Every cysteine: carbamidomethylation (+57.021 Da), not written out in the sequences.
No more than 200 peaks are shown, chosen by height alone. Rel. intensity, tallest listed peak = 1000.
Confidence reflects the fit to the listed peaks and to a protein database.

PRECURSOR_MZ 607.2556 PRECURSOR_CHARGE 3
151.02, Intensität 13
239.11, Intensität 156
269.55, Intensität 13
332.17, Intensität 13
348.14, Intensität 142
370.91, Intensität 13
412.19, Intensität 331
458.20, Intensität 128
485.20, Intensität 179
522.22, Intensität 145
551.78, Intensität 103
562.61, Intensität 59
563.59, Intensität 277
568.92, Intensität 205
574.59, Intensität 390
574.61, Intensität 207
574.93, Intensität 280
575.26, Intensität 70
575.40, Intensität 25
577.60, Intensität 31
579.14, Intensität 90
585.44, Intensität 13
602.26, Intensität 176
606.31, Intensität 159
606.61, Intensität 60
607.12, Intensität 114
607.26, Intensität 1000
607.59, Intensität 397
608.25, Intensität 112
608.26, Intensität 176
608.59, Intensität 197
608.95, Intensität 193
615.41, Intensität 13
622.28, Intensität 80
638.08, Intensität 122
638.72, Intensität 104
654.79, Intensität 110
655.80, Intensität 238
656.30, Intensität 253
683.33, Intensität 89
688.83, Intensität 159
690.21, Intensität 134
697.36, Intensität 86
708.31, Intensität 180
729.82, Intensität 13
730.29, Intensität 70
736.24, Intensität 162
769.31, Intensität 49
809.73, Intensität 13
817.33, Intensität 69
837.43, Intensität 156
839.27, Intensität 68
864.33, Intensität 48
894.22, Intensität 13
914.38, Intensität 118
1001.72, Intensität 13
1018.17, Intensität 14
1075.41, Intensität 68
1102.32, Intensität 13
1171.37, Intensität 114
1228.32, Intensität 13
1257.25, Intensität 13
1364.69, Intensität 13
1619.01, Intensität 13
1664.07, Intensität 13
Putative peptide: RGES[Phospho]PGLHHFHHVDD
Posterior probability: 90%
PTMs: phosphorylation on S4; Molecular formula: C75H107N26O26P; Precursor mass error: -7.6 ppm; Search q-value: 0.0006; Source protein: Isoform 5 of Regulation of nuclear pre-mRNA domain-containing protein 2 (RPRD2, Q5VT52-5); Position in protein: 920-934; Neutral mass: 1818.745 Da; Order taken from the database: R1-S4, P5-L7, F10-H11, V13-D15
Interpreted peaks: y3 = 348.14, b4-H3PO4 = 412.19, y4 = 485.20, y8++ = 522.22, precursor-H3PO4+++ = 574.59, precursor-H3PO4+++ isotope = 574.93, precursor-H3PO4+++ 2nd isotope = 575.26, precursor+++ = 607.26, precursor+++ isotope = 607.59, y11++ = 655.80, y11++ isotope = 656.30, y12-H2O++ = 730.29, y6 = 769.31, b8 = 914.38

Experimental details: The sample was sourced from Homo sapiens. Digested with trypsin. Spectra from autoflex.